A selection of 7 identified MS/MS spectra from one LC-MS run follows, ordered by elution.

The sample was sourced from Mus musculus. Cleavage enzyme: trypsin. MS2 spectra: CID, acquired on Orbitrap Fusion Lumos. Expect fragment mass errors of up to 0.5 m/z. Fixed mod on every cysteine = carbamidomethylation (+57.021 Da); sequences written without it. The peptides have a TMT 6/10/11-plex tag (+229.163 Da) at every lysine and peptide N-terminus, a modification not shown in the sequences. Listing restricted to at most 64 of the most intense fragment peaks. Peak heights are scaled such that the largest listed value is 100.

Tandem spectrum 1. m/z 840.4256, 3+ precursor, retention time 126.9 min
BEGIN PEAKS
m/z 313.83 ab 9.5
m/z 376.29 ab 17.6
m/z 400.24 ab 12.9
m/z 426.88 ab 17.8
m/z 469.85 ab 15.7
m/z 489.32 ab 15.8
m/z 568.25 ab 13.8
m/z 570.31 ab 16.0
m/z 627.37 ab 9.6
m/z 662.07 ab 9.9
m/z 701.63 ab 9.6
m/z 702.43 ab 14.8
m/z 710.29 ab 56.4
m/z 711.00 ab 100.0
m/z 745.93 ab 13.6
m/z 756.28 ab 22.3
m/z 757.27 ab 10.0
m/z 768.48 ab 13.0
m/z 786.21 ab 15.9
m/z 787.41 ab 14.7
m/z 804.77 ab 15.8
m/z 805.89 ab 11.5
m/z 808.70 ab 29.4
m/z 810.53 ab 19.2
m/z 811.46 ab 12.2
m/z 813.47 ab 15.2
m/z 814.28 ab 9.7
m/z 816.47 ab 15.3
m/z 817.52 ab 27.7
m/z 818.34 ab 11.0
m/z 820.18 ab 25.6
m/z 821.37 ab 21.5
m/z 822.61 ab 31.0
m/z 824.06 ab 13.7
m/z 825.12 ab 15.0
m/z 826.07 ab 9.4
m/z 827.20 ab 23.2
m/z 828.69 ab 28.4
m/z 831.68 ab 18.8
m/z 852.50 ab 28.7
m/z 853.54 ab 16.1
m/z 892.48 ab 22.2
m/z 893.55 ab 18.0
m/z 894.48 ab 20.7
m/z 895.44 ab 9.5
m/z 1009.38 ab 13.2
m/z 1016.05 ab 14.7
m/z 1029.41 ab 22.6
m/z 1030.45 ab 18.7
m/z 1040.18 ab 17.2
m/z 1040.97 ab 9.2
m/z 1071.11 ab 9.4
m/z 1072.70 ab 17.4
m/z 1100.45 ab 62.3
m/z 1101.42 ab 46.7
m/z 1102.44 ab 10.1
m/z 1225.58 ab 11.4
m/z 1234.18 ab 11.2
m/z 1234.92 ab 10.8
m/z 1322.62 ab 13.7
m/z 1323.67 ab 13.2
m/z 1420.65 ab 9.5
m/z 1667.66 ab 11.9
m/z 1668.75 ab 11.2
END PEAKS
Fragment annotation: {"y3(2+)": 313.83, "y1": 376.29, "y5(2+)": 426.88, "y2": 489.32, "b3": 627.37, "y10(2+)": 662.07, "y11(2+)": 710.29, "y12(2+)": 745.93, "b4": 756.28, "b4 13C": 757.27, "y5": 852.50, "y5 13C": 853.54, "b16(2+)": 1016.05, "b6": 1029.41, "b6 13C": 1030.45, "b17(2+)": 1072.70, "b7": 1100.45, "b7 13C": 1101.42, "y9": 1225.58, "y10": 1322.62, "y10 13C": 1323.67, "b13": 1667.66, "b13 13C": 1668.75}
Best candidate: YYAELCAPPGNSDPEHLK (0.99)
Molecular formula: C107[13C]8H173N25[15N]2O34S; Explained intensity: 39%; Source protein: Phosphopentomutase (Pgm2, Q7TSV4); Location: 576-593; Species: Mus musculus; Precursor neutral mass: 2518.255 Da; Stretches of unproven order: Y1-A3, L5-C6, G10-D13, P14-E15

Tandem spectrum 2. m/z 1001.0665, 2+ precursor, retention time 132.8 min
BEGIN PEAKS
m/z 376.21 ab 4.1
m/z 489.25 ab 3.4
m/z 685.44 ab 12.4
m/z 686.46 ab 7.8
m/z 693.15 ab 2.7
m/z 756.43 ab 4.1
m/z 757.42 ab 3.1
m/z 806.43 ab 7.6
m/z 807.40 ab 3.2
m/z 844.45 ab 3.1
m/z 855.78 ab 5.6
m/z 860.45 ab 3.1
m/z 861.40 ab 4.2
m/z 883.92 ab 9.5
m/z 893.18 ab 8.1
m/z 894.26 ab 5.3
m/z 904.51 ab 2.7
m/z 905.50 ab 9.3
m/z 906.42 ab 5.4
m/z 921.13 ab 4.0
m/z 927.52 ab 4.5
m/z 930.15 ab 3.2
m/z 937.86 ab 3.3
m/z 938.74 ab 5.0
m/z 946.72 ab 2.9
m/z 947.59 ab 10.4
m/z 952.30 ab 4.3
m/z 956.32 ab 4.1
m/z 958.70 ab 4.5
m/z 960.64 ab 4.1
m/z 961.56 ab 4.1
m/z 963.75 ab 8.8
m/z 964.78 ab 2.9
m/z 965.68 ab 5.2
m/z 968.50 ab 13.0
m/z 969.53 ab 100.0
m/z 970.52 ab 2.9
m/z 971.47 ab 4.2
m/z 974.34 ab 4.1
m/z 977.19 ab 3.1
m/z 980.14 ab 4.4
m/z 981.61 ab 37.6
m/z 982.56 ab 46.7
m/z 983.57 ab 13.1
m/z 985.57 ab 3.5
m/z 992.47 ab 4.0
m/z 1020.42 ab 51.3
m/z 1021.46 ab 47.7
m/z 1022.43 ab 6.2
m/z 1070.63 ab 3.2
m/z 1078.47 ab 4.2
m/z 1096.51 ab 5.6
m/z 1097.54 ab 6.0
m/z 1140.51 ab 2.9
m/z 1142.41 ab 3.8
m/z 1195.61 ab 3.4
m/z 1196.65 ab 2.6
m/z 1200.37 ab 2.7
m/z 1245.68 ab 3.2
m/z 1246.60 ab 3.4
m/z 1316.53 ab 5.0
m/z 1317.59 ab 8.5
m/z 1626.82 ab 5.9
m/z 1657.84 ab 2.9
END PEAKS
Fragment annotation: {"y1": 376.21, "y2": 489.25, "y4": 685.44, "b5": 693.15, "y5": 756.43, "b6": 806.43, "b6 13C": 807.40, "b7": 905.50, "b7 13C": 906.42, "y7": 981.61, "b8": 1020.42, "y8-H2O": 1078.47, "y8": 1096.51, "y9": 1195.61, "y9 13C": 1196.65, "b10": 1245.68, "b11": 1316.53}
Best candidate: DSSSSLVDPQAPVIK (0.99)
Molecular formula: C82[13C]8H151N19[15N]2O29; Explained intensity: 28%; Source protein: FERM, ARHGEF and pleckstrin domain-containing protein 2 (Farp2, Q91VS8); Location: 425-439; Species: Mus musculus; Precursor neutral mass: 2000.118 Da; Stretches of unproven order: D1-S5, P9-Q10, P12-V13

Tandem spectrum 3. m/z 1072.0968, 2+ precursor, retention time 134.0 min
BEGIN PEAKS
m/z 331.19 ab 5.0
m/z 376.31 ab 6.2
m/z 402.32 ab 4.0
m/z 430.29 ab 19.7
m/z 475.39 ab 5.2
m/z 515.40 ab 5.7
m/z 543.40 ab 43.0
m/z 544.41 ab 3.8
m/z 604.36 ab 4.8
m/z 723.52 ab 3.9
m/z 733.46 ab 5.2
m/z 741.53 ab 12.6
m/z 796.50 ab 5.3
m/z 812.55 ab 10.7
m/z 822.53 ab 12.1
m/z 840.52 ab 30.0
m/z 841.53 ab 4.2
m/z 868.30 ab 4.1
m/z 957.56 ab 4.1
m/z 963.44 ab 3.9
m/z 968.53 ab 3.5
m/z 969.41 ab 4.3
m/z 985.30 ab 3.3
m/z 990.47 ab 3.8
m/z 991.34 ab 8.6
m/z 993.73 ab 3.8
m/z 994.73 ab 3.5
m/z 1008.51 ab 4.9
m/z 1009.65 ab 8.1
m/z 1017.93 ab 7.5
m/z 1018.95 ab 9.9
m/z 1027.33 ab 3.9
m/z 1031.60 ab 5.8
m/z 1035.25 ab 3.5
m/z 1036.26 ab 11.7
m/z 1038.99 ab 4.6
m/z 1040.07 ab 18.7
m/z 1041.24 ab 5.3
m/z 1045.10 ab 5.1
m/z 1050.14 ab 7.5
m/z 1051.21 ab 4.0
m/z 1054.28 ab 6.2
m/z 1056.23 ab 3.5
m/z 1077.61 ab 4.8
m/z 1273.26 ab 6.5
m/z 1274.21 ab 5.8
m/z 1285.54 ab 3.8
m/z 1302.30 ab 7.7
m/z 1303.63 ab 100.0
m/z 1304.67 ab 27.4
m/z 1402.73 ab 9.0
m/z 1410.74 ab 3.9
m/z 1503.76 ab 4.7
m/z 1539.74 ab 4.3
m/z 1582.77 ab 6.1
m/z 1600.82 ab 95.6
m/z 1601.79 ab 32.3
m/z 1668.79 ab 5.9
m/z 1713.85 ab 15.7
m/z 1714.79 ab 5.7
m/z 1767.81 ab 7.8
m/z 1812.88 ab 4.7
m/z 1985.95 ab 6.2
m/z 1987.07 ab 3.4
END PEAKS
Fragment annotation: {"b1": 331.19, "y1": 376.31, "a2": 402.32, "b2": 430.29, "y2": 475.39, "a3": 515.40, "b3": 543.40, "b3 13C": 544.41, "y3": 604.36, "b5-H2O": 723.52, "y4": 733.46, "b5": 741.53, "a6": 812.55, "b6-H2O": 822.53, "b6": 840.52, "b6 13C": 841.53, "y6": 990.47, "y7": 1077.61, "y9": 1303.63, "y9 13C": 1304.67, "y10": 1402.73, "b11": 1410.74, "y11": 1503.76, "b12": 1539.74, "y12-H2O": 1582.77, "y12": 1600.82, "y12 13C": 1601.79, "b13": 1668.79, "y13": 1713.85, "y13 13C": 1714.79, "b14": 1767.81, "y14": 1812.88}
Best candidate: TVLPTVPESQEEEVK (0.99)
Molecular formula: C89[13C]8H161N19[15N]2O32; Explained intensity: 73%; Source protein: Zinc finger CCCH domain-containing protein 11A (Zc3h11a, Q6NZF1); Location: 100-114; Species: Mus musculus; Precursor neutral mass: 2142.179 Da; Stretches of unproven order: P7-E8, Q10-E11

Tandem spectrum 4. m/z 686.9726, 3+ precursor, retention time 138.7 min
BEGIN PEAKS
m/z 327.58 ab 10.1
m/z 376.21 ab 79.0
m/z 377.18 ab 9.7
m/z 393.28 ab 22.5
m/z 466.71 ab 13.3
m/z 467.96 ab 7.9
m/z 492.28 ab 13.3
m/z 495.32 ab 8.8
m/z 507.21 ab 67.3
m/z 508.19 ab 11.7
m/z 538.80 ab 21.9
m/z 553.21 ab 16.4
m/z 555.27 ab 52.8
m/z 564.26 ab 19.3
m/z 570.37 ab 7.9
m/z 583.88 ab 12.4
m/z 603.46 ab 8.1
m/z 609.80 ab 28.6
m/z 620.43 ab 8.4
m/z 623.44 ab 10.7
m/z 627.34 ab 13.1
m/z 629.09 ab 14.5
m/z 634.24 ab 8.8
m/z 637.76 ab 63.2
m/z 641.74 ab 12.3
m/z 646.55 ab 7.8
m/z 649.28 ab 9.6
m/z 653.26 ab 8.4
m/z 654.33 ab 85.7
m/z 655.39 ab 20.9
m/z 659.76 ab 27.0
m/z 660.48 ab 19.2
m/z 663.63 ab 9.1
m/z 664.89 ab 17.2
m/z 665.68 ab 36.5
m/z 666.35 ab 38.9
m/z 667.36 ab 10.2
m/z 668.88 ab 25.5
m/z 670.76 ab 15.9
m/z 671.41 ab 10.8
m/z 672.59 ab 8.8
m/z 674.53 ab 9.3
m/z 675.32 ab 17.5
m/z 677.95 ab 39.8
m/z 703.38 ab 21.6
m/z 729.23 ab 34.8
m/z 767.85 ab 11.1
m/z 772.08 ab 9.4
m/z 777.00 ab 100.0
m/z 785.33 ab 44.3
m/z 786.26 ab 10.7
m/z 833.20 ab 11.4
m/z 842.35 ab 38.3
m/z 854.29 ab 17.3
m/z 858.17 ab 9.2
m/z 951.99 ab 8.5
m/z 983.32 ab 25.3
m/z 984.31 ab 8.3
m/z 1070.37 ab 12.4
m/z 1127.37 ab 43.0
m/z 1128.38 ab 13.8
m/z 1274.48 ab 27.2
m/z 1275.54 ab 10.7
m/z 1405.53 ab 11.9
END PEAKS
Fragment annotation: {"y3(2+)": 327.58, "y1": 376.21, "y1 13C": 377.18, "y4(2+)": 393.28, "y5(2+)": 466.71, "b6(2+)": 492.28, "y6(2+)": 495.32, "y2": 507.21, "y2 13C": 508.19, "y7(2+)": 538.80, "b8-H2O(2+)": 555.27, "b8(2+)": 564.26, "y8(2+)": 603.46, "b3": 634.24, "b9(2+)": 637.76, "y3": 654.33, "y3 13C": 655.39, "b10(2+)": 703.38, "b11-H2O(2+)": 767.85, "b11(2+)": 777.00, "y4": 785.33, "y4 13C": 786.26, "b12(2+)": 842.35, "b5": 854.29, "b6": 983.32, "b6 13C": 984.31, "b7": 1070.37, "b8": 1127.37, "b8 13C": 1128.38, "b9": 1274.48, "b9 13C": 1275.54, "b10": 1405.53}
Best candidate: CDEGYESGFMM[+15.9949]MK (0.98)
Molecular formula: C81[13C]8H137N17[15N]2O28S4; Explained intensity: 64%; Source protein: Fibrillin-1 (Fbn1, Q61554); Location: 1099-1111; Species: Mus musculus; Precursor neutral mass: 2057.896 Da; Stretches of unproven order: C1-E3, G4-Y5

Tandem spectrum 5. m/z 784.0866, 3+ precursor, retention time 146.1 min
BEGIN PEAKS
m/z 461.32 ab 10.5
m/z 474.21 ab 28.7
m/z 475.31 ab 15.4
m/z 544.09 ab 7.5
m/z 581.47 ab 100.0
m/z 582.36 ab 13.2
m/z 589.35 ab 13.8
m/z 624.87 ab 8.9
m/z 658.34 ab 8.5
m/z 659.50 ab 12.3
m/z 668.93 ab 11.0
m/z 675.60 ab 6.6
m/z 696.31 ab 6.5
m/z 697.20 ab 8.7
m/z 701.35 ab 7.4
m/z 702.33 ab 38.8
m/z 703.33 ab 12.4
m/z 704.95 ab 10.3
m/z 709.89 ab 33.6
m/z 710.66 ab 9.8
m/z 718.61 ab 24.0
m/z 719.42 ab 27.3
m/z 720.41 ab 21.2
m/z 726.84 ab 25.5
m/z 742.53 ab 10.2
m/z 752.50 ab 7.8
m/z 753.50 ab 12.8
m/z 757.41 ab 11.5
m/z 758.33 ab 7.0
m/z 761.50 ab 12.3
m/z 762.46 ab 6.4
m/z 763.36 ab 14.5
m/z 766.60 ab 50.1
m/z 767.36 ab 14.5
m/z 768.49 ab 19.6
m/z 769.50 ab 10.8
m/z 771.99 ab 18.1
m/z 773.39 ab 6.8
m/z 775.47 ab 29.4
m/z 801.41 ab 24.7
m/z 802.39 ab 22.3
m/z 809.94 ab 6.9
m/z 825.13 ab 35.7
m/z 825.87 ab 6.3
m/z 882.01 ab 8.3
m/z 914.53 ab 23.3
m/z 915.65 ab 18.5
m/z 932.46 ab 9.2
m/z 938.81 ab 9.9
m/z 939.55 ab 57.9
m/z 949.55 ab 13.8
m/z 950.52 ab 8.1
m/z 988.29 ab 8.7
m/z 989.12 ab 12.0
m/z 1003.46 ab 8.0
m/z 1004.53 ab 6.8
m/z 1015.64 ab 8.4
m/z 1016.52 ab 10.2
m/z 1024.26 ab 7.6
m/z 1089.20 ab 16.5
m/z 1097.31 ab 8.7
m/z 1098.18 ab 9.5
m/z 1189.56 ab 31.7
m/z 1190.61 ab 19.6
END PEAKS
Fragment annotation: {"y4": 474.21, "b8(2+)": 581.47, "y5": 589.35, "b9(2+)": 624.87, "y13(2+)": 701.35, "y6": 702.33, "y6 13C": 703.33, "b11-H2O(2+)": 709.89, "b12-H2O(2+)": 766.60, "b12(2+)": 775.47, "y7": 801.41, "b13(2+)": 825.13, "y8": 914.53, "b6-NH3": 932.46, "b6": 949.55, "b6 13C": 950.52, "b17(2+)": 1024.26, "y11": 1189.56, "y11 13C": 1190.61}
Best candidate: IRAESYPDSSTLVIDVAER (0.99)
Molecular formula: C99[13C]4H169N26[15N]O35; Explained intensity: 46%; Source protein: Myosin-binding protein C, slow-type (Mybpc1, A0A571BEN1); Location: 560-578; Species: Mus musculus; Precursor neutral mass: 2349.238 Da; Stretches of unproven order: I1-Y6, P7-D8, S10-T11, V16-A17, E18-R19

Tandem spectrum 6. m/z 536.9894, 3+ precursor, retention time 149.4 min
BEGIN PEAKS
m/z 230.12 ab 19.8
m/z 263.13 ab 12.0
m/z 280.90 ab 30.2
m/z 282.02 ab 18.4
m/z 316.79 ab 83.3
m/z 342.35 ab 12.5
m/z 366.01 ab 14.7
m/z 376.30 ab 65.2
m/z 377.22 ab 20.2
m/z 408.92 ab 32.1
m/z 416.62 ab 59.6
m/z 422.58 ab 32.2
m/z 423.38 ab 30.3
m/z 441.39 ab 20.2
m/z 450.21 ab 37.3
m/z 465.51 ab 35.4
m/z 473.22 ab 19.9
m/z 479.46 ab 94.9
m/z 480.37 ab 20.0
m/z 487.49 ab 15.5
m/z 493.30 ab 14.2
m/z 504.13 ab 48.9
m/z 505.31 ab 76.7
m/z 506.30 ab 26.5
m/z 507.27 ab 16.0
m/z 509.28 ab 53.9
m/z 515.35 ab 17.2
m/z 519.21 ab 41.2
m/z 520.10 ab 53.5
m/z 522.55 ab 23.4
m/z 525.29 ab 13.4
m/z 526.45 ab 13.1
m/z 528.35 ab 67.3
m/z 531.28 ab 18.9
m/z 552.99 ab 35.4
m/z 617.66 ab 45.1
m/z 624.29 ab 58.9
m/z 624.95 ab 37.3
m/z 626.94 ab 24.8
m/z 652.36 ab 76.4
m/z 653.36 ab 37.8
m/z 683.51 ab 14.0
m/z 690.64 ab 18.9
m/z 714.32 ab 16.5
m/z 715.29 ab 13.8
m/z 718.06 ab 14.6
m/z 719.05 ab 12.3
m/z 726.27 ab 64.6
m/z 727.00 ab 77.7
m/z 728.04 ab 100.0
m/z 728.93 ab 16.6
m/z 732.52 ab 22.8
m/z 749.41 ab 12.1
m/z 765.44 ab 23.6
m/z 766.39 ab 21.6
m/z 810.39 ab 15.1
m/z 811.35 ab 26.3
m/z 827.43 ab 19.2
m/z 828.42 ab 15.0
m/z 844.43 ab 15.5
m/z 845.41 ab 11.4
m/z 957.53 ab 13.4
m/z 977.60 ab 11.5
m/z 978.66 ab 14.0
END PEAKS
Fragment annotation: {"b3(2+)": 316.79, "y1": 376.30, "y1 13C": 377.22, "b5(2+)": 422.58, "b6(2+)": 479.46, "y2": 505.31, "y2 13C": 506.30, "p-H2O(3+)": 531.28, "b7(2+)": 552.99, "b8(2+)": 617.66, "y8(2+)": 624.95, "y3": 652.36, "y3 13C": 653.36, "y4": 765.44, "b5": 844.43, "b6": 957.53, "y6": 977.60}
Best candidate: MRDVILFEK (0.99)
Molecular formula: C68[13C]8H127N15[15N]2O18S; Explained intensity: 35%; Source protein: Plasminogen (Plg, P20918); Location: 88-96; Species: Mus musculus; Precursor neutral mass: 1607.946 Da; Stretches of unproven order: R2-D3, V4-I5

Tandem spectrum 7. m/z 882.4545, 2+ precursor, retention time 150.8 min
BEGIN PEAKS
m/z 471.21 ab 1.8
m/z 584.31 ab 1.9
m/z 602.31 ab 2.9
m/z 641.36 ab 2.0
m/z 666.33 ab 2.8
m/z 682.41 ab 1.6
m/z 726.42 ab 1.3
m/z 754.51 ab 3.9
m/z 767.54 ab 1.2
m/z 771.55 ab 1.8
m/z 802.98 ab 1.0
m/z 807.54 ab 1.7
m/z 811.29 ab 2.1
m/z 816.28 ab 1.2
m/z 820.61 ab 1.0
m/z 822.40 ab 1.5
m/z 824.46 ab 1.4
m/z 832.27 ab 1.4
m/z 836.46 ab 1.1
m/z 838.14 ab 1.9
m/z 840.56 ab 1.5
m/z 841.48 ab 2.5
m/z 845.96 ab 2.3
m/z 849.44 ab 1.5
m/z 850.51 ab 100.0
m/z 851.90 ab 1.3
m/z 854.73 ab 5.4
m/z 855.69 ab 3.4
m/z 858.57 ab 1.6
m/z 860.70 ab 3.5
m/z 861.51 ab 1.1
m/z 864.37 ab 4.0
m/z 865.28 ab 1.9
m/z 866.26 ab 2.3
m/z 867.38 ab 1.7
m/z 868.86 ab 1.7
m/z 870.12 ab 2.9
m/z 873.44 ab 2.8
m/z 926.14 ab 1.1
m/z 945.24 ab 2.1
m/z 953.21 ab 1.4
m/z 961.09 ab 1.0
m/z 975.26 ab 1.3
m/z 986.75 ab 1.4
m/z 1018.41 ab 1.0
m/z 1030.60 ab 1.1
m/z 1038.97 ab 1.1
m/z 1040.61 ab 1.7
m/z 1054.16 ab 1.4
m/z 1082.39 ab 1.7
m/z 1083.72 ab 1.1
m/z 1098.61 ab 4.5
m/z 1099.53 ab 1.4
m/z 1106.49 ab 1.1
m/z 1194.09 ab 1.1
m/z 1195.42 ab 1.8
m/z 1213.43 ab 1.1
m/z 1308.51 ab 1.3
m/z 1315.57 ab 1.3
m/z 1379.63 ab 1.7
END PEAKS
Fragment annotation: {"b4": 666.33, "y7": 811.29, "p-H2O(2+)": 873.44, "y10": 1098.61, "y10 13C": 1099.53}
Best candidate: SSM[+15.9949]DSAEELLAPLR (0.90)
Molecular formula: C71[13C]4H127N18[15N]O27S; Explained intensity: 6%; Precursor neutral mass: 1762.894 Da; Stretches of unproven order: S1-D4, S5-E7, E8-R14